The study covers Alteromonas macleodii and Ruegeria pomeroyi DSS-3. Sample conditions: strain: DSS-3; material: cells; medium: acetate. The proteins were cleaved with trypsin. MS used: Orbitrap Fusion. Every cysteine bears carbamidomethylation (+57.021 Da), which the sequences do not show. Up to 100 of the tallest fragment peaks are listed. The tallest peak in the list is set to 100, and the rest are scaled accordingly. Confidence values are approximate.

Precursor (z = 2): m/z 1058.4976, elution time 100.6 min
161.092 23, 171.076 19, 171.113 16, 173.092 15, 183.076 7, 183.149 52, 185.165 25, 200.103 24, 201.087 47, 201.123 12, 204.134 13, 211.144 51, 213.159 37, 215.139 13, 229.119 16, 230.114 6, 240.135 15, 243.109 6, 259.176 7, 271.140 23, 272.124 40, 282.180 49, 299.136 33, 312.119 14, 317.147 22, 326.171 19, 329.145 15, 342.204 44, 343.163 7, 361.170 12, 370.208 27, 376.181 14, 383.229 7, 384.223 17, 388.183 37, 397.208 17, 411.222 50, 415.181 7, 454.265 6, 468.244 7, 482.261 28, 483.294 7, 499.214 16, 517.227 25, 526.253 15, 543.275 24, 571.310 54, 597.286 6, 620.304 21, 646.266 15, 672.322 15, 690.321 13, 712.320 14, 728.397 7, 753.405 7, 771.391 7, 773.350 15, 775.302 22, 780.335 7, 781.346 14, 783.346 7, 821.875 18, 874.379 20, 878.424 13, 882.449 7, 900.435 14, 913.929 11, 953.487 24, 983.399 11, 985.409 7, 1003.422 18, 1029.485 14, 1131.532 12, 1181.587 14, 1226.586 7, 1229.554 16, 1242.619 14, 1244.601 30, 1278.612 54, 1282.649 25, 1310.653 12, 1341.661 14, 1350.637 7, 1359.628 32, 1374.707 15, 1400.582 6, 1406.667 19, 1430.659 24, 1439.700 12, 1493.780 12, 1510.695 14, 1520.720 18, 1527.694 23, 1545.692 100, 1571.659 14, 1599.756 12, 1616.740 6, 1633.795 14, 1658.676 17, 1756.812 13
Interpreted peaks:
161.09: y2 +AA
361.17: y4 +AE
571.31: y6 +PL
1242.62: y12
1599.76: y15 +EEV
900.44: y17++ +AE
317.15: b3 +STQ
388.18: b4 +A
517.23: b5 +E
646.27: b6 +E
775.30: b7 +E
874.38: b8 +V
1003.42: b9 +E
1131.53: b10 +K
1244.60: b11 +L
1359.63: b12 +D
1430.66: b13 +A
1545.69: b14 +D
773.35: b14++
821.88: b15++ +P
878.42: b16++ +L
913.93: b17++ +A
272.12: y3-H2O
343.16: y4-H2O
171.08: b2-H2O
299.14: b3-H2O
499.21: b5-H2O
985.41: b9-H2O
1226.59: b11-H2O
1527.69: b14-H2O
282.18: int. PLA
326.17: int. DPL
329.15: int. QAE
397.21: int. ADPL
411.22: int. PLAE
415.18: int. LDAD
482.26: int. PLAEA
Top candidate: STQAEEEVEKLDADPLAEAA
Confidence: very high
Lower-ranked matches: none close
Modifications: none
Molecular formula: C88H142N22O38
Theoretical neutral mass: 2114.9855 Da
Matched intensity: 46%
Bonds covered: 16 of 19
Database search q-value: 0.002
From protein: DNA-binding protein HU, putative (SPO2612, Q5LQ84)
Species: Ruegeria pomeroyi
Order not shown by the fragments: S1-Q3